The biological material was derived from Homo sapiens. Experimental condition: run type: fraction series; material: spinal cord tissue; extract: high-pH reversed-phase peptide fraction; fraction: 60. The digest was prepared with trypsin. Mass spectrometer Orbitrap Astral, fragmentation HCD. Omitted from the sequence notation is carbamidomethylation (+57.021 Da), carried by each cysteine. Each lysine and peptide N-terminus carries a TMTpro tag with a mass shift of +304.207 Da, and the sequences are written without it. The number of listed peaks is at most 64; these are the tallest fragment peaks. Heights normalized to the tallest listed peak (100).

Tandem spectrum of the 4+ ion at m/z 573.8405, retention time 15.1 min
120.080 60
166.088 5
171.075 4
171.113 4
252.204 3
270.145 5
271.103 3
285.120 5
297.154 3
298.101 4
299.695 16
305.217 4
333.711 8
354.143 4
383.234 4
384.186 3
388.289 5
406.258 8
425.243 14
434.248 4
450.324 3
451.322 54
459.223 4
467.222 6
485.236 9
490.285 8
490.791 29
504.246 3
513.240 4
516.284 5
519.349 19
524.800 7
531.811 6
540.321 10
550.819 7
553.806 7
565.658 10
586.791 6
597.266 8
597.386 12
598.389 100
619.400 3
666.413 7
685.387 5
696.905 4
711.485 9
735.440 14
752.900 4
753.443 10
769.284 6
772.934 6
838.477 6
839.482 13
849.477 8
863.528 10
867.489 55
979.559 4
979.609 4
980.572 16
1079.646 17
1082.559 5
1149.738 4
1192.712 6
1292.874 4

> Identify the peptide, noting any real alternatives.
* TLFSNIVLSGGSTLFK (confident, 99%)

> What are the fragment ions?
imm(F) (120.08); y2++ (299.70); whole tag (305.22); b1 (406.26); y1 (451.32); b2 (519.35); y8++ (550.82); y2 (598.39); b3 (666.41); y3 (711.49); b4-H2O (735.44); b4 (753.44); b5-H2O (849.48); b5 (867.49); b6 (980.57); b7 (1079.65); b8 (1192.71)

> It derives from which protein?
Alpha-centractin (ACTR1A, P61163), residues 293 to 308.

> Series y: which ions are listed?
y1, y2, y3 and y8.

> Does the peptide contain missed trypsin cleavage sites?
The peptide contains none.